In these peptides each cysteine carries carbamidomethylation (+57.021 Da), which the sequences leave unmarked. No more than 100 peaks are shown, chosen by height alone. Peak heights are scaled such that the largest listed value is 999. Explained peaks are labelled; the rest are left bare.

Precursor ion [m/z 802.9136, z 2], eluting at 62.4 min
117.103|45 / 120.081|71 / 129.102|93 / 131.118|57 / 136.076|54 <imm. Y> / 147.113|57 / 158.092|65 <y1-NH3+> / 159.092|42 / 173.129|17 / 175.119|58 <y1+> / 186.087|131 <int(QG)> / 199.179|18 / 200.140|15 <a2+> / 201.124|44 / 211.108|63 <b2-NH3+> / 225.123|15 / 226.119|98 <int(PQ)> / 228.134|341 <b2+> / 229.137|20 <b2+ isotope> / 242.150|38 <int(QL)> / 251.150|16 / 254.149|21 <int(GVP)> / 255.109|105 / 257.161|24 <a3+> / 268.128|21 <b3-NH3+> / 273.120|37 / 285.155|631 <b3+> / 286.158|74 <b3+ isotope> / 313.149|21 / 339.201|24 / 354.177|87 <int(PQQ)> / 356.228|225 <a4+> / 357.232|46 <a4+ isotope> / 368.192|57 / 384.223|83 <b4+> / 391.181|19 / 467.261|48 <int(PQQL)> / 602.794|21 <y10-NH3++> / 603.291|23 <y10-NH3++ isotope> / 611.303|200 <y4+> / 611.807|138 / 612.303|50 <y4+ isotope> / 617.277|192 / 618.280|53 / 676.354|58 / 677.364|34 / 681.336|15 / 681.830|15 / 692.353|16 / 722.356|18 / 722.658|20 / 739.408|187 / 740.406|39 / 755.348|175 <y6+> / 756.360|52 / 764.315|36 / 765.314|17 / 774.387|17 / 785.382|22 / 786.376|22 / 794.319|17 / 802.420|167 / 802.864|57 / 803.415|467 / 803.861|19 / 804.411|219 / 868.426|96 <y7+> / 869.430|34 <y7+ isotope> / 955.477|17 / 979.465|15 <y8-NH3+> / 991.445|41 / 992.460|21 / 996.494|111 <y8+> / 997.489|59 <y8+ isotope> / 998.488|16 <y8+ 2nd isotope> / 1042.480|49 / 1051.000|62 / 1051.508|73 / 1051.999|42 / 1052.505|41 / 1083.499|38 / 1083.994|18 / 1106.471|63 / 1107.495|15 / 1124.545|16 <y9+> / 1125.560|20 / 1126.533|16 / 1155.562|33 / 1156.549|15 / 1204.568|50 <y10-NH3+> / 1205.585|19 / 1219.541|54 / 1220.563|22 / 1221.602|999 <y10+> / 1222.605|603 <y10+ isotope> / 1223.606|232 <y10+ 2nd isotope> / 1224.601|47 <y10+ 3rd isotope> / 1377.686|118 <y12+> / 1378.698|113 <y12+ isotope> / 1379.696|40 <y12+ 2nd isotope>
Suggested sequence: VQGVPQQLGSYICR
Assignment confidence: high, 99%
Competing matches: none
Precursor error: -0.9 ppm
Intensity explained: 61%
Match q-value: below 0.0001
Protein match: Uncharacterized protein (100118825, A0A7M7G2V3)
Residues: 299-312
Taxon: Nasonia vitripennis
Precursor neutral mass: 1603.813 Da
Stretches of unproven order: V1-Q2, G9-S10, Y11-C13

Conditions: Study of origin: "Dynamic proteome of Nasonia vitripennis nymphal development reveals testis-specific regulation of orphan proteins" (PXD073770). Sample from Nasonia vitripennis. Digestion of the proteins employed trypsin. The mass spectrometer was Q Exactive HF.